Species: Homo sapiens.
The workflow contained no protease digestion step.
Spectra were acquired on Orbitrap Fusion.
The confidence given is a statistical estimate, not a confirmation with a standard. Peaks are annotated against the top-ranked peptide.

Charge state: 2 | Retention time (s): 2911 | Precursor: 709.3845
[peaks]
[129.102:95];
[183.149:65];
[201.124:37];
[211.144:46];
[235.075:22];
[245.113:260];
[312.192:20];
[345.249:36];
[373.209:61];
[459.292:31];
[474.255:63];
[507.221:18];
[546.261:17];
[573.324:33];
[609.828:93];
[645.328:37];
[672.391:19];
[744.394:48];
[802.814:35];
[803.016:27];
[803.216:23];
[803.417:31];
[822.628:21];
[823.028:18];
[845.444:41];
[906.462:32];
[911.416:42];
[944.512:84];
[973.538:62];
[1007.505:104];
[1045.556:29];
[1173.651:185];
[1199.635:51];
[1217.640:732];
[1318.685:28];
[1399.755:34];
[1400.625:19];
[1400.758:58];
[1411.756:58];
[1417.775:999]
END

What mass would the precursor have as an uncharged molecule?
1416.754 Da [(m/z − 1.00728) × 2].

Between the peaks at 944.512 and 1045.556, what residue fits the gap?
The interval measures 101.044 and matches threonine (T), residue mass 101.048.

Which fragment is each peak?
PL-CO internal = 183.149, b2 = 201.124, PL internal = 211.144, SM[Oxidation] internal = 235.075, y2 = 245.113, TPL internal = 312.192, y3 = 373.209, y4 = 474.255, PLTSM[Oxidation] internal = 546.261, y5 = 573.324, PLTSM[Oxidation]V internal = 645.328, y6 = 672.391, b8 = 845.444, y8 = 906.462, b9 = 944.512, y9 = 1007.505, b10 = 1045.556, b11 = 1173.651, y11-H2O = 1199.635, y11 = 1217.640, y12 = 1318.685

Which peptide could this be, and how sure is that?
VTPLTSM[Oxidation]VVTKPE
Confidence: very high, 99%

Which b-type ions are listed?
b2, b8, b9, b10 and b11.

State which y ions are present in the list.
y2, y3, y4, y5, y6, y8, y9, y11 and y12.